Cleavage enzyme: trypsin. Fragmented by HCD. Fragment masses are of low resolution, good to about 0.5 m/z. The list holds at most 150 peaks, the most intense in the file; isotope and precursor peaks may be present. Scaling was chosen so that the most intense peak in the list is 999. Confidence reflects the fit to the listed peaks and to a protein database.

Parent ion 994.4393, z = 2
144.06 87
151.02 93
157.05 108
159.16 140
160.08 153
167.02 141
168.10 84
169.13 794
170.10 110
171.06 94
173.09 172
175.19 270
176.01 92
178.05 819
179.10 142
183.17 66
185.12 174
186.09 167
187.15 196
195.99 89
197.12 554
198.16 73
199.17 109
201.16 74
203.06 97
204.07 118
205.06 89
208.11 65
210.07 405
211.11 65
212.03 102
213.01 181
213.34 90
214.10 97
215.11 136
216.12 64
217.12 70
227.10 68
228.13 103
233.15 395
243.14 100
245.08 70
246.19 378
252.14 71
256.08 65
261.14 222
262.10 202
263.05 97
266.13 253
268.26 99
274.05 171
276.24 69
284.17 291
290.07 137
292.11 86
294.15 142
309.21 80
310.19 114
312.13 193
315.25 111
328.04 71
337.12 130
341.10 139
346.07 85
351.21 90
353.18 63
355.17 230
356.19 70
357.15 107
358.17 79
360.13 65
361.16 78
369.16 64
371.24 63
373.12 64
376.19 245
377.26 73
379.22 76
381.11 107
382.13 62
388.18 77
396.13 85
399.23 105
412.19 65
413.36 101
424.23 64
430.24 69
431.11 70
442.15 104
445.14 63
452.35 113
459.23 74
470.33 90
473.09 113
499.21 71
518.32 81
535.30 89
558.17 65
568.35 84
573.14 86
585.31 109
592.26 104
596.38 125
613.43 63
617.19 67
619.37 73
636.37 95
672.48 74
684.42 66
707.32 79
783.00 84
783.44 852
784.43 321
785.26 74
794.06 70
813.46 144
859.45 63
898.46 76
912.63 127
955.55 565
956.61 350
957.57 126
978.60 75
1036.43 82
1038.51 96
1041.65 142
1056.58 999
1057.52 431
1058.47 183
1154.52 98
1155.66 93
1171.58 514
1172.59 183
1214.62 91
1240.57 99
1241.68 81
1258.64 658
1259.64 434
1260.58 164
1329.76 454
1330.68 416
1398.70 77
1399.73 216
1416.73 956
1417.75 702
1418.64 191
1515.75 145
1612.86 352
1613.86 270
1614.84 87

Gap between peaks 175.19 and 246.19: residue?
Gap 71.00: alanine (A), residue mass 71.04.

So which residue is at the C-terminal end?
R, that is, arginine.

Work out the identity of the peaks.
175.19 [y1 +R]; 246.19 [y2 +A]; 535.30 [y4 +C[+57.0215]E]; 636.37 [y5 +T]; 783.44 [y6 +F]; 898.46 [y7 +D]; 955.55 [y8 +G]; 1056.58 [y9 +T]; 1171.58 [y10 +D]; 1258.64 [y11 +S]; 1329.76 [y12 +A]; 1416.73 [y13 +S]; 1515.75 [y14 +V]; 1612.86 [y15 +P]; 376.19 [b3 +IFD]; 518.32 [y4-NH3]; 619.37 [y5-NH3]; 1038.51 [y9-H2O]; 1154.52 [y10-NH3]; 1240.57 [y11-H2O]; 1398.70 [y13-H2O]; 233.15 [a2]; 377.26 [b3 isotope]; 784.43 [y6 isotope]; 956.61 [y8 isotope]; 1057.52 [y9 isotope]; 1172.59 [y10 isotope]; 1241.68 [y11-H2O isotope]; 1259.64 [y11 isotope]; 1330.68 [y12 isotope]; 1417.75 [y13 isotope]

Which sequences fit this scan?
IFDPVSASDTGDFTC[+57.0215]EAR
Confidence: firm, 99%

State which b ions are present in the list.
b3.

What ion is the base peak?
m/z 1056.58 is due to y9, that is, the last 9 residues (TGDFTCEAR), charge 1+.

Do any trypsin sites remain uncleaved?
The peptide contains none.

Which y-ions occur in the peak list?
y1, y2, y4, y5, y6, y7, y8, y9, y10, y11, y12, y13, y14 and y15.